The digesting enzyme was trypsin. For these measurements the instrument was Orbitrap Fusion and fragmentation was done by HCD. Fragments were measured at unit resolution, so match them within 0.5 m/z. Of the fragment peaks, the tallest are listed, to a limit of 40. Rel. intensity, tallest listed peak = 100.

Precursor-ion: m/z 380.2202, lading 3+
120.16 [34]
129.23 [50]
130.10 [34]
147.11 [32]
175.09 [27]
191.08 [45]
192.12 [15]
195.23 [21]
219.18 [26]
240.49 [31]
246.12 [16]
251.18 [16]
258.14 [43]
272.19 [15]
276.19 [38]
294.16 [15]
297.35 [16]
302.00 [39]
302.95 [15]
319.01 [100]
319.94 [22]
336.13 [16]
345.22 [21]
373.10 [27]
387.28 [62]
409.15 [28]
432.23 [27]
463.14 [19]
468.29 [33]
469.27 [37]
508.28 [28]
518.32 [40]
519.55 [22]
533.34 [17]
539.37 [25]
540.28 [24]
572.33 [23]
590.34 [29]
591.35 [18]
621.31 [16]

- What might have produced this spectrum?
  #1 TLHGVLIEEK, very strong

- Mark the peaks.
  147.11: y1
276.19: y2
409.15: b4
432.23: b8^2
508.28: b5
518.32: y4
621.31: b6

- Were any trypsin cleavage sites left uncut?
  No missed cleavages.

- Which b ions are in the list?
  b4, b5, b6 and b8.

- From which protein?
  Urease accessory protein UreG 2 (ureG2, A9W297), residues 54 to 63.